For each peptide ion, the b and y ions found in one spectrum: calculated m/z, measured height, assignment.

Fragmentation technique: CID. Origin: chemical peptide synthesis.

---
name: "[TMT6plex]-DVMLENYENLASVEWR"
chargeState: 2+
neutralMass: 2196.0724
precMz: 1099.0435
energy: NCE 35
Mz: [345.20, 361.20, 444.27, 490.24, 575.31, 589.31, 633.81, 676.34, 688.39, 747.38, 755.35, 817.43, 860.46, 877.41, 926.95, 931.48, 974.51, 1103.55, 1223.58, 1266.61, 1337.62, 1380.65, 1450.71, 1509.70, 1521.75, 1608.78, 1622.78, 1707.85, 1753.82, 1836.89, 1852.89]
I: [55, 43, 54, 16, 99, 9, 1, 39, 69, 40, 1, 95, 27, 1, 1, 72, 70, 5, 51, 47, 39, 100, 45, 72, 37, 11, 57, 6, 46, 38, 30]
annotation: ["b1", "y2", "b2", "y3", "b3", "y4", "y10^2", "y5", "b4", "y6", "y12^2", "b5", "y7", "y14^2", "y15^2", "b6", "y8", "y9", "b8", "y10", "b9", "y11", "b10", "y12", "b11", "b12", "y13", "b13", "y14", "b14", "y15"]

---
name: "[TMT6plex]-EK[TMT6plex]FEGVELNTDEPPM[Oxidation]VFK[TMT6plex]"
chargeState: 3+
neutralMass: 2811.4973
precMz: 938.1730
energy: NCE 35
Mz: [311.71, 358.74, 359.21, 376.28, 432.27, 433.75, 482.28, 496.79, 523.34, 574.84, 604.32, 622.41, 639.36, 695.90, 711.86, 716.47, 752.92, 768.40, 769.45, 803.45, 860.96, 863.54, 866.50, 882.46, 910.97, 925.48, 963.55, 974.01, 975.49, 992.58, 1022.54, 1092.60, 1096.05, 1145.59, 1148.67, 1207.62, 1219.12, 1227.65, 1277.71, 1308.67, 1390.80, 1422.71, 1504.84, 1535.80, 1605.89, 1720.92, 1849.96]
I: [1, 1, 6, 14, 2, 5, 32, 3, 17, 4, 2, 9, 13, 9, 4, 3, 15, 3, 2, 19, 64, 3, 11, 4, 41, 100, 42, 14, 3, 4, 2, 15, 4, 9, 5, 7, 10, 4, 5, 3, 4, 4, 3, 2, 1, 10, 28]
annotation: ["y3^2", "b2^2", "b1", "y1", "b3^2", "y5^2", "y6^2", "b4^2", "y2", "b6^2", "y8^2", "y3", "b7^2", "b8^2", "y10^2", "b2", "b9^2", "y11^2", "y4", "b10^2", "b11^2", "b3", "y5", "y13^2", "y14^2", "b12^2", "y6", "b13^2", "y15^2", "b4", "b14^2", "y7", "b15^2", "b16^2", "b6", "y8", "b17^2", "y17^2", "b7", "y9", "b8", "y10", "b9", "y11", "b10", "b11", "b12"]

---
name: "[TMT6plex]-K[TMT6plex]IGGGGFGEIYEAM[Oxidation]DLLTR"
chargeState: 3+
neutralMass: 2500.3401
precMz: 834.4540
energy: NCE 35
Mz: [464.80, 502.33, 538.34, 566.85, 617.36, 631.37, 687.91, 700.51, 769.44, 869.48, 901.42, 964.48, 1000.51, 1057.06, 1127.54, 1261.73]
I: [8, 31, 15, 15, 31, 92, 100, 15, 46, 23, 8, 15, 31, 8, 23, 8]
annotation: ["b6^2", "y4", "b7^2", "b8^2", "y5", "b9^2", "b10^2", "b2", "b11^2", "b13^2", "y17^2", "y8", "b15^2", "b16^2", "y9", "b9"]

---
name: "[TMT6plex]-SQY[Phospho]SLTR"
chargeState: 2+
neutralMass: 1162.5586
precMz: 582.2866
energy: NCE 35
Mz: [175.12, 238.65, 276.17, 317.20, 360.16, 389.25, 424.19, 445.26, 476.28, 688.29, 719.31, 775.32, 847.37, 888.41, 989.45]
I: [56, 2, 38, 20, 38, 11, 3, 21, 17, 25, 15, 29, 14, 100, 63]
annotation: ["y1", "y4^2", "y2", "b1", "y5^2", "y3", "y6^2", "b2", "y4", "b3", "y5", "b4", "y6", "b5", "b6"]

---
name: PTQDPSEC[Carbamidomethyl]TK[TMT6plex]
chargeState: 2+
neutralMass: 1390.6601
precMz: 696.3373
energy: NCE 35
Mz: [327.17, 376.28, 442.19, 475.74, 477.32, 533.26, 539.25, 597.29, 626.28, 637.35, 647.81, 755.32, 766.40, 853.43, 915.35, 950.48, 1016.40, 1065.51, 1193.57]
I: [4, 9, 38, 20, 9, 4, 3, 12, 2, 22, 6, 6, 6, 9, 2, 100, 3, 20, 2]
annotation: ["b3", "y1", "b4", "y6^2", "y2", "y7^2", "b5", "y8^2", "b6", "y3", "y9^2", "b7", "y4", "y5", "b8", "y6", "b9", "y7", "y8"]

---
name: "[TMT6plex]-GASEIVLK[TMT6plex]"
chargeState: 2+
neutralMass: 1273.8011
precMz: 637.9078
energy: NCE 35
Mz: [287.19, 358.23, 376.28, 445.26, 489.36, 574.30, 588.43, 687.39, 701.51, 786.46, 830.55, 899.54, 917.59, 988.62]
I: [18, 22, 97, 16, 81, 100, 73, 72, 67, 91, 20, 79, 55, 19]
annotation: ["b1", "b2", "y1", "b3", "y2", "b4", "y3", "b5", "y4", "b6", "y5", "b7", "y6", "y7"]

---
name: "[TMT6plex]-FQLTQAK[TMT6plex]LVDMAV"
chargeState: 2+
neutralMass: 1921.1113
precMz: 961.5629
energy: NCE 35
Mz: [505.30, 618.38, 638.39, 694.94, 719.43, 744.47, 773.45, 801.98, 847.49, 867.50, 903.02, 918.52, 1004.60, 1075.64, 1203.70, 1275.78, 1304.74, 1417.83]
I: [4, 3, 11, 16, 3, 13, 4, 100, 4, 18, 26, 4, 2, 2, 2, 1, 3, 2]
annotation: ["b2", "b3", "b7^2", "b8^2", "b4", "b9^2", "y12^2", "b10^2", "b5", "b11^2", "b12^2", "b6", "y7", "y8", "y9", "b7", "y10", "y11"]

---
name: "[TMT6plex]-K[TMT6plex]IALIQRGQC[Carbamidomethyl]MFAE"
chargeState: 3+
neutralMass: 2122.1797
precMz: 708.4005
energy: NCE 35
Mz: [219.10, 294.22, 350.76, 366.17, 386.28, 442.82, 499.36, 499.71, 563.39, 587.43, 620.28, 641.44, 657.24, 669.95, 676.83, 700.51, 733.98, 768.89, 771.55, 814.00, 879.52, 884.63, 953.05, 988.57, 997.72, 998.42, 1126.48, 1239.56, 1352.64, 1423.68]
I: [7, 7, 8, 2, 16, 21, 10, 5, 10, 26, 2, 18, 5, 7, 11, 3, 25, 16, 3, 34, 95, 3, 100, 46, 3, 7, 5, 5, 3, 2]
annotation: ["y2", "b1^2", "b2^2", "y3", "b3^2", "b4^2", "b5^2", "y8^2", "b6^2", "b1", "y10^2", "b7^2", "y5", "b8^2", "y11^2", "b2", "b9^2", "y13^2", "b3", "b10^2", "b11^2", "b4", "b12^2", "b13^2", "b5", "y8", "y9", "y10", "y11", "y12"]

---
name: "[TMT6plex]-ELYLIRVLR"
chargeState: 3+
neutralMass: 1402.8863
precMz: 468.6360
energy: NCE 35
Mz: [175.12, 272.19, 288.20, 328.73, 359.21, 385.27, 387.27, 472.30, 509.32, 523.35, 543.37, 558.85, 615.39, 635.36, 656.46, 748.44, 769.54, 861.53, 932.60]
I: [33, 3, 10, 9, 39, 7, 43, 23, 48, 39, 5, 42, 89, 100, 4, 64, 1, 8, 2]
annotation: ["y1", "y4^2", "y2", "y5^2", "b1", "y6^2", "y3", "b2", "b6^2", "y8^2", "y4", "b7^2", "b8^2", "b3", "y5", "b4", "y6", "b5", "y7"]

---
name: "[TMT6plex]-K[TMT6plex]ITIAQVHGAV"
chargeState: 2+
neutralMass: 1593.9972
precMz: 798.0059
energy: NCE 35
Mz: [383.20, 482.27, 493.34, 557.37, 587.43, 606.91, 610.33, 675.44, 681.37, 700.51, 703.95, 739.47, 895.50, 914.64, 985.68, 1008.58, 1113.74, 1212.81]
I: [10, 16, 6, 40, 5, 57, 3, 54, 55, 5, 52, 100, 2, 9, 10, 2, 13, 33]
annotation: ["y4", "y5", "b5^2", "b6^2", "b1", "b7^2", "y6", "b8^2", "y7", "b2", "b9^2", "b10^2", "y9", "b4", "b5", "y10", "b6", "b7"]